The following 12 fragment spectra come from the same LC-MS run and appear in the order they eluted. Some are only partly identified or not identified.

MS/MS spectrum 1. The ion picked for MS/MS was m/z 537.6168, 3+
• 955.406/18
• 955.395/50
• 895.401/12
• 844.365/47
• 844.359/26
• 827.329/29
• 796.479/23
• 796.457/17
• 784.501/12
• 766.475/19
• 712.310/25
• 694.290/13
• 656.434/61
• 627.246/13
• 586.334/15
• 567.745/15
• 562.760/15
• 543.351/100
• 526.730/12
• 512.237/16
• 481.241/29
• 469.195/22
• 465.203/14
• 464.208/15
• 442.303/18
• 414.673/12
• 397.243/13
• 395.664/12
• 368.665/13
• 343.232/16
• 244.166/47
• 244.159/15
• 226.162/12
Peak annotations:
y2: 244.166
y3: 343.232
y4: 442.303
y5: 543.351
y6: 656.434
y7: 784.501
b4: 481.241
b6: 712.310
b7: 827.329
b8: 955.395
b8-H2O(2+): 469.195
internal TVVP: 397.243
Sequence: LTHEAC(cam)DQLTVVPK
Assignment confidence: 99%

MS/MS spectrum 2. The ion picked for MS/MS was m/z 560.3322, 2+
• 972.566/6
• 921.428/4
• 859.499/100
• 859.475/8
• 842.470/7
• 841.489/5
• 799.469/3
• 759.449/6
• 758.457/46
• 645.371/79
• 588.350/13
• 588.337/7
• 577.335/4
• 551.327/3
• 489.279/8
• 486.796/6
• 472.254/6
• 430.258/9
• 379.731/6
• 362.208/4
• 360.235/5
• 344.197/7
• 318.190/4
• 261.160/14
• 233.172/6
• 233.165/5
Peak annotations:
y2: 360.235
y3: 489.279
y4: 588.350
y5: 645.371
y6: 758.457
y6(2+): 379.731
y7: 859.499
y7(2+): 430.258
y8(2+): 486.796
b2: 261.160
b3: 362.208
y3-NH3: 472.254
y7-H2O: 841.489
y7-NH3: 842.470
b3-H2O: 344.197
a2: 233.165
parent-H2O(2+): 551.327
Sequence: FITLGVEK(cam)R
Assignment confidence: 75%

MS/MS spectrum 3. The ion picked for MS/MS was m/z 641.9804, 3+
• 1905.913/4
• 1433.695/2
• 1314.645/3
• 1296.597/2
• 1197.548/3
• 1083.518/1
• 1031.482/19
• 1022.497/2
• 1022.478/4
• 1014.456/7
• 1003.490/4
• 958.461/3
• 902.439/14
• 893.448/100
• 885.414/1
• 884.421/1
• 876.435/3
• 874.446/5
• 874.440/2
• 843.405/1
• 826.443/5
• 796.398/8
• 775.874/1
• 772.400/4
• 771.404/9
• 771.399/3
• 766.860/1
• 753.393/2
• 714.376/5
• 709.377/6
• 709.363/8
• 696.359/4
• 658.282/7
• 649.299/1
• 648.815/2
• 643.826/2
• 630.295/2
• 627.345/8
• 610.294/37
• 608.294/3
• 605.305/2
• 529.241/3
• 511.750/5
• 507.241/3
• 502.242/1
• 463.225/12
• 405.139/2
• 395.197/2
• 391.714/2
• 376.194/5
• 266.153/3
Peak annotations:
y3: 376.194
y4: 463.225
y5: 610.294
y6: 709.363
y7: 796.398
y8: 893.448
y9: 1022.497
y9(2+): 511.750
y12(2+): 649.299
y15(2+): 775.874
b6: 627.345
b7: 714.376
b8: 771.399
b9: 902.439
b10: 1031.482
b12(2+): 608.294
b13: 1314.645
y15-H2O(2+): 766.860
b7-H2O: 696.359
b8-H2O: 753.393
b9-H2O: 884.421
b9-NH3: 885.414
b10-NH3: 1014.456
b10-H2O(2+): 507.241
b12-H2O: 1197.548
b13-H2O(2+): 648.815
a9: 874.446
a10: 1003.490
internal PGVSGM: 529.241
Sequence: TSK(cam)PGVSGMEPSVFSSNR
Assignment confidence: 65%
Other candidates: (cam)-TSKPGVSGMEPSVFSSNR, probability 5%

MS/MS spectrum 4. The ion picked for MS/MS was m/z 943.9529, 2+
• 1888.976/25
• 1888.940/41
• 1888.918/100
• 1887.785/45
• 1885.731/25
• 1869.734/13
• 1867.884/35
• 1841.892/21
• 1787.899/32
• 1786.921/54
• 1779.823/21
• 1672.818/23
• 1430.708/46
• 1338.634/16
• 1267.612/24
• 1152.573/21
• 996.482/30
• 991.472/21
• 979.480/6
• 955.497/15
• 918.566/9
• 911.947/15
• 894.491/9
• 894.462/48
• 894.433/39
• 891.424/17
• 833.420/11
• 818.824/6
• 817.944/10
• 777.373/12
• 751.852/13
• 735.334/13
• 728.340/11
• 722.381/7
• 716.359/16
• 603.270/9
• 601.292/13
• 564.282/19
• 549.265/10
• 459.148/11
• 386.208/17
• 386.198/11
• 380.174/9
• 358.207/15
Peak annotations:
y5: 564.282
y9: 996.482
y11: 1152.573
y12: 1267.612
y13: 1338.634
b4: 386.208
b5: 549.265
b7: 735.334
b9: 891.424
a4: 358.207
Sequence: NTGLYAN(deam)GVTPAYGNVM(ox)K
Assignment confidence: 90%

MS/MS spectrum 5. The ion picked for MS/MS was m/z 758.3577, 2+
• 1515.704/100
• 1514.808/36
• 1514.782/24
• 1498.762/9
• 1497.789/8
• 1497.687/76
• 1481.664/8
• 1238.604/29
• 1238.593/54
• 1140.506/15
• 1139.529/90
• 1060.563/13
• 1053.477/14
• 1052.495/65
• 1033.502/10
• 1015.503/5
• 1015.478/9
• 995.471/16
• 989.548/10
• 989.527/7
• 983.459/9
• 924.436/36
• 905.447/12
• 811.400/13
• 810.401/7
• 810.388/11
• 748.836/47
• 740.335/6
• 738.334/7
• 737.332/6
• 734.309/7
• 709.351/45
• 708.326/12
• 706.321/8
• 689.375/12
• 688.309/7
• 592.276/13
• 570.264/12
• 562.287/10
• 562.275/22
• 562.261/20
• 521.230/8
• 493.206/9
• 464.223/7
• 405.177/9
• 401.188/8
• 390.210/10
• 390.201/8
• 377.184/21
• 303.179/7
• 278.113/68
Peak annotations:
y2: 303.179
y4: 562.275
y5: 709.351
y6: 810.388
y7: 924.436
y8: 995.471
y9: 1052.495
y10: 1139.529
y10(2+): 570.264
y11: 1238.593
b2: 278.113
b3: 377.184
b4: 464.223
b5: 521.230
b6: 592.276
b7: 706.321
b7-H2O: 688.309
parent: 1515.704
Sequence: SW(kyn)VSGANTFC(cam)VQR
Assignment confidence: 90%

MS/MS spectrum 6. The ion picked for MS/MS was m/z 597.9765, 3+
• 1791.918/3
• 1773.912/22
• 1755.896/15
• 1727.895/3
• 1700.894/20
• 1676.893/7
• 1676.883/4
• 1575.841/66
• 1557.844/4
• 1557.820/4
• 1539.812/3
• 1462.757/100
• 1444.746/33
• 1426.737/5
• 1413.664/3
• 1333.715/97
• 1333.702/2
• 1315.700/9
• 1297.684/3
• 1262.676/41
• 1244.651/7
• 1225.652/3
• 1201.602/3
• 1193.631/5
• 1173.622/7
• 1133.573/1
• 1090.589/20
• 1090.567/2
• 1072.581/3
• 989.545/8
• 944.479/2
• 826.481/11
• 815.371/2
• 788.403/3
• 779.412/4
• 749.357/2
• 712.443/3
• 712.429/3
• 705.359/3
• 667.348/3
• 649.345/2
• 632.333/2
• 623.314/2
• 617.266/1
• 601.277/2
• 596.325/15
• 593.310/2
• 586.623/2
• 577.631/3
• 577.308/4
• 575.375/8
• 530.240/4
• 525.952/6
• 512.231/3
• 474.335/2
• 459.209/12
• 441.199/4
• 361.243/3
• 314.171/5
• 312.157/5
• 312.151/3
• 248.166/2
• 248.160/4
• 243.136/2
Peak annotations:
y2: 248.160
y3: 361.243
y4: 474.335
y5: 575.375
y6: 712.429
y7: 826.481
y8: 989.545
y9: 1090.589
y10(2+): 596.325
y11: 1262.676
y12: 1333.715
y13: 1462.757
y14: 1575.841
y14(3+): 525.952
y15: 1676.883
b4: 459.209
b5: 530.240
b6: 601.277
y9-H2O: 1072.581
y10-H2O: 1173.622
y11-H2O: 1244.651
y12-H2O: 1315.700
y13-H2O: 1444.746
y14-H2O: 1557.820
y14-H2O(2+): 779.412
b3-H2O: 312.157
b4-H2O: 441.199
b5-H2O: 512.231
b13-H2O: 1413.664
parent: 1791.918
internal LE: 243.136
internal LEA: 314.171
Sequence: N(deam)TLEAATTYNHTLITK
Assignment confidence: 98%

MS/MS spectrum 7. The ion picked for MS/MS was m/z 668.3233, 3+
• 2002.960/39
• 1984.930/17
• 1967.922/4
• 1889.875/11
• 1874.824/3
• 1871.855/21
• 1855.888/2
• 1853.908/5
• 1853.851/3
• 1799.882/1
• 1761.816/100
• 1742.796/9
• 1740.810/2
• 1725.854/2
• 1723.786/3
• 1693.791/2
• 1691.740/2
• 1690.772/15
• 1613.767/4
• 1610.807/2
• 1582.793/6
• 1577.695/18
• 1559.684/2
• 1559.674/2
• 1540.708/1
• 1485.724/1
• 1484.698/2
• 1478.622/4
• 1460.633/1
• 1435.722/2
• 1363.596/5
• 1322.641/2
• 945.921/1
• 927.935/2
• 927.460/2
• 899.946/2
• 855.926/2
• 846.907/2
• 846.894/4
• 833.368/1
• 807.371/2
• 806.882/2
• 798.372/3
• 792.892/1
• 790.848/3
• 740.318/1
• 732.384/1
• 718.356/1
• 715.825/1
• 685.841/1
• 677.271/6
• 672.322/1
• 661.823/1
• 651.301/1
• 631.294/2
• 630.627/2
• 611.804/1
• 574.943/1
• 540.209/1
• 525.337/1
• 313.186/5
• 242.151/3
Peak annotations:
y4: 540.209
y5: 677.271
y7: 833.368
y12: 1363.596
y13: 1478.622
y14: 1577.695
y15: 1690.772
y16: 1761.816
y17: 1889.875
y17(3+): 630.627
b2: 242.151
b3: 313.186
b5: 525.337
b14(2+): 732.384
b15: 1610.807
b16: 1725.854
b17: 1853.908
y13-H2O: 1460.633
y14-H2O: 1559.684
y17-H2O: 1871.855
parent: 2002.960
Sequence: LQAIVDSAEKDGVHFDQM
Assignment confidence: 99%

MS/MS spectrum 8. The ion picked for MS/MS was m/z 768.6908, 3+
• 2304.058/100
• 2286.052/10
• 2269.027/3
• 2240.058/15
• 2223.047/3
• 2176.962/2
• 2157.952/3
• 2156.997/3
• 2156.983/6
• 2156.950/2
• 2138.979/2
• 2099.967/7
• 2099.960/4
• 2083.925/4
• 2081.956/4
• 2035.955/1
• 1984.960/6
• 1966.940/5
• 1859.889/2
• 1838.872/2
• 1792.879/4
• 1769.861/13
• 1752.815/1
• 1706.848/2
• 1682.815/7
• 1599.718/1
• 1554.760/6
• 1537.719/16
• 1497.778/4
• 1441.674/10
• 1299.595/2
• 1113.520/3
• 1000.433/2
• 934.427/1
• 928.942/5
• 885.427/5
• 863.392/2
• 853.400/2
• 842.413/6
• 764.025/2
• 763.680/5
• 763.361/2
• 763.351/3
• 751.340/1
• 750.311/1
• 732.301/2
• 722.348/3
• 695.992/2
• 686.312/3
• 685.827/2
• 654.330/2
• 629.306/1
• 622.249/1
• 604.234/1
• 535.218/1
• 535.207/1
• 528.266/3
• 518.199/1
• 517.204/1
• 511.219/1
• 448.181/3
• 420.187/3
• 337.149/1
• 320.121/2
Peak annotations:
y4: 528.266
y5: 629.306
y7: 853.400
y15: 1769.861
y15(2+): 885.427
y16(2+): 928.942
y17: 1984.960
y18: 2099.967
y19: 2156.983
b3: 320.121
b4: 448.181
b5: 535.218
b19: 2157.952
y15-NH3: 1752.815
y16-CH4SO: 1792.879
y16-H2O: 1838.872
y17-H2O: 1966.940
y18-H2O: 2081.956
y19-H2O: 2138.979
b5-H2O: 517.204
a4: 420.187
parent: 2304.058
Sequence: FGDQSAQIAAWIM(diox)HSTPM(ox)HK
Assignment confidence: 20%
Other candidates: FGDQSAQIAAW(diox)IMHSTPM(ox)HK, probability 15%

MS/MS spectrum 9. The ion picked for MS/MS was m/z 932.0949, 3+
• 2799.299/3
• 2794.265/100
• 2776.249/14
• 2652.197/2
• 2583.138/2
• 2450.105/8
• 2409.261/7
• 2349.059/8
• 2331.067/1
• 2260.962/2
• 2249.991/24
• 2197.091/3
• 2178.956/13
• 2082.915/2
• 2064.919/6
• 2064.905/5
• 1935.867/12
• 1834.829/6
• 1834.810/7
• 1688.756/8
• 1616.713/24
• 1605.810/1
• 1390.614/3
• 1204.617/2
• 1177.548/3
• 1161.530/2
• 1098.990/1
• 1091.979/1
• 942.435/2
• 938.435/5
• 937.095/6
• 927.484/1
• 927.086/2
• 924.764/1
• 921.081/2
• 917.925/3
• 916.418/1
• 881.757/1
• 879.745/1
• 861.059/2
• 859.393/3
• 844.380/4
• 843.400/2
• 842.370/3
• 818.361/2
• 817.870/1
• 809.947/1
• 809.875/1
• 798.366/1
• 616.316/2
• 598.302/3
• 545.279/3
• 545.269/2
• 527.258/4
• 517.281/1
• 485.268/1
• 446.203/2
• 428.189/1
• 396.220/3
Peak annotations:
y10: 1161.530
y13: 1390.614
y15: 1616.713
y16(2+): 844.380
y17: 1834.810
y17(2+): 917.925
y18: 1935.867
y19: 2064.905
y20: 2178.956
y21: 2249.991
y22: 2349.059
y23: 2450.105
y24(3+): 861.059
y25: 2652.197
b5: 446.203
b6: 545.279
b7: 616.316
b9: 859.393
y22-H2O: 2331.067
b5-H2O: 428.189
b6-H2O: 527.258
b7-H2O: 598.302
b9-NH3: 842.370
b10-H2O: 942.435
a6: 517.281
parent: 2794.265
Sequence: AAAMTVANETFAPEGGDMD(-h2o)IRPYDGGR
Assignment confidence: 15%
Other candidates: AAAMTVANETFAPEGGDMDIRPYD(-h2o)GGR, probability 15%; AAAMTVANETFAPEGGD(-h2o)MDIRPYDGGR, probability 5%

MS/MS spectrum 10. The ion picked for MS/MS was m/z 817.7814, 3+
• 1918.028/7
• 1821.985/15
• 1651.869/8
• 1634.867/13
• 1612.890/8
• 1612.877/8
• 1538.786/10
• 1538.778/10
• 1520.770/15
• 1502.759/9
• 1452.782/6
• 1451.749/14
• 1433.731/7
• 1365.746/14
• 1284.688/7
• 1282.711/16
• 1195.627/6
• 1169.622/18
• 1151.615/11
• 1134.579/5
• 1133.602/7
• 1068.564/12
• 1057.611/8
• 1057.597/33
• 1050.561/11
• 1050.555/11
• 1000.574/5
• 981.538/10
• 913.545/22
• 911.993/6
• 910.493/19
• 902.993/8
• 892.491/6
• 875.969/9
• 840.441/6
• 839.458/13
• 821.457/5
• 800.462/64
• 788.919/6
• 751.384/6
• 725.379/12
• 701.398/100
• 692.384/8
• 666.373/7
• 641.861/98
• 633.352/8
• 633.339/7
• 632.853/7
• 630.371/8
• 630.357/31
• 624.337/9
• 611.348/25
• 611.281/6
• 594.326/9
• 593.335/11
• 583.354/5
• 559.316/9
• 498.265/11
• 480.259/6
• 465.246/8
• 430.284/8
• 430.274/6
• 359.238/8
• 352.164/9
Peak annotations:
y3: 359.238
y4: 430.274
y5: 559.316
y6: 630.357
y7: 701.398
y8: 800.462
y9: 913.545
y10: 1000.574
y11: 1057.597
y12(2+): 593.335
y13: 1282.711
y13(2+): 641.861
y14(2+): 692.384
y17: 1612.877
b6: 498.265
b7: 611.348
b9: 839.458
b10: 910.493
b11: 981.538
b12: 1068.564
b13: 1169.622
b16: 1451.749
b17: 1538.778
b18: 1651.869
b20: 1821.985
y13-H2O(2+): 632.853
y13-NH3(2+): 633.352
y14-H2O: 1365.746
y15-H2O: 1452.782
y19-H2O(2+): 911.993
b6-H2O: 480.259
b7-NH3: 594.326
b9-H2O: 821.457
b10-H2O: 892.491
b12-H2O: 1050.555
b13-H2O: 1151.615
b16-H2O: 1433.731
b17-H2O: 1520.770
b18-NH3: 1634.867
a7: 583.354
Sequence: AALGANIN(deam)LAASTPQGSLVAAEAIAR
Assignment confidence: 95%

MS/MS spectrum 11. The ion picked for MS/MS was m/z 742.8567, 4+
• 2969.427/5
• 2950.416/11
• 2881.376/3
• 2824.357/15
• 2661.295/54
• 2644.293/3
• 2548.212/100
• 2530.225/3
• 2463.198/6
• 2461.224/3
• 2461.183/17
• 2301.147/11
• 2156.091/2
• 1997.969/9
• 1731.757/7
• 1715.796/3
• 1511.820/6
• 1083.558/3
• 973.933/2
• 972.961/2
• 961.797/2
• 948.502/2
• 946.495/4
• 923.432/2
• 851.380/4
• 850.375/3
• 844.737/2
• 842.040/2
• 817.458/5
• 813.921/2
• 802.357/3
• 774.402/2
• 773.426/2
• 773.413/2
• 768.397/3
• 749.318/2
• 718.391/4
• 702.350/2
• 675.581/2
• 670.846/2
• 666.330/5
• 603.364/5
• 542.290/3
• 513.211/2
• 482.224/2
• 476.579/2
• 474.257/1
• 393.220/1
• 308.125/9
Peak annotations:
y3: 393.220
y5: 603.364
y6: 718.391
y7: 817.458
y8: 946.495
y9: 1083.558
y9(2+): 542.290
y12(2+): 670.846
y18: 1997.969
y20: 2301.147
y21: 2461.183
y22: 2548.212
y23: 2661.295
y24: 2824.357
y25: 2881.376
b3: 308.125
y22-H2O: 2530.225
y23-NH3: 2644.293
b13-H2O(2+): 749.318
Sequence: SGYLSC(cam)FRPGW(diox)DGLGSIHEVDLPAFR
Assignment confidence: 80%

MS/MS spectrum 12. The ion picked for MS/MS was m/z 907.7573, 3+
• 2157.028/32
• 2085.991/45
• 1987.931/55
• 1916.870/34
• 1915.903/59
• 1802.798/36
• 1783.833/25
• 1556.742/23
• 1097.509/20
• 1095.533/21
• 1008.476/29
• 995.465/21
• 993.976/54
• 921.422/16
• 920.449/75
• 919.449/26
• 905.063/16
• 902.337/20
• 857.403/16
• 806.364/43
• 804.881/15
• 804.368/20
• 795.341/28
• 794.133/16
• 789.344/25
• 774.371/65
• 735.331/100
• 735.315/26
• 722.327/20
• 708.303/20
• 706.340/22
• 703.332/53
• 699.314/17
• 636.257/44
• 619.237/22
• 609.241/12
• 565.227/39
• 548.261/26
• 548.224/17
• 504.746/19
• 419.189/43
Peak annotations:
y3: 419.189
y6: 703.332
y7: 774.371
y9: 1008.476
y9(2+): 504.746
y10(2+): 548.261
y15: 1556.742
y17: 1802.798
y18: 1915.903
y19(2+): 993.976
y20: 2085.991
y21: 2157.028
b5: 565.227
b6: 636.257
b7: 735.331
b8: 806.364
b9: 919.449
b6-NH3: 619.237
b8-NH3: 789.344
Sequence: STNDFAVAIN(deam)MFSGAVSSFANAVDER
Assignment confidence: 80%

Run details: Proteins extracted in SDT buffer at 95°C, FASP digestion with trypsin, peptides extracted with formic acid/acetonitrile into PEG-preloaded vials; nanoLC (RSLC, 2-column, 108 min) DDA on timsTOF HT. Proteolysis was carried out with trypsin. Source instrument: timsTOF HT.